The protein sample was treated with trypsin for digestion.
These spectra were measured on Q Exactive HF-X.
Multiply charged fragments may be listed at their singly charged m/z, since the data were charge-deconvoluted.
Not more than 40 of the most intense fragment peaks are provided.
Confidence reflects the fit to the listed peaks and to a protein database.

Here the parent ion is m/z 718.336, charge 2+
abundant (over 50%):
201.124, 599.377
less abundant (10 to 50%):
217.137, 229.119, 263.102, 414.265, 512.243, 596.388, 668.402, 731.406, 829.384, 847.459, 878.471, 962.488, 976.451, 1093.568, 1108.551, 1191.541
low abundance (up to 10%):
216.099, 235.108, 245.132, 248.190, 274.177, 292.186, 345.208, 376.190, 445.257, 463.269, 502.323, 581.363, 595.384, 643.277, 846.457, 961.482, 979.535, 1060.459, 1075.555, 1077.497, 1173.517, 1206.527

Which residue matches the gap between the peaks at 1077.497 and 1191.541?
Gap 114.044: asparagine (N), residue mass 114.043.

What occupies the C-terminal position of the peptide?
It is lysine (K).

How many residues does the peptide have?
12 residues in total.

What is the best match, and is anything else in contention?
IMNTFSVMPS(+79.97)PK(+4.03)
Conf.: very strong, 99%

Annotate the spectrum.
a2: 217.14
b2: 245.13
y2: 248.19
y4-H3PO4: 414.27
y4: 512.24
y5: 643.28
y7-H3PO4: 731.41
y7: 829.38
y8-H3PO4: 878.47
y8: 976.45
y9: 1077.50
y10-H3PO4: 1093.57
y10: 1191.54

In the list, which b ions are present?
b2.

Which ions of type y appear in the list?
y2, y4, y5, y7, y8, y9 and y10.

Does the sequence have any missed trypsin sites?
Zero missed sites.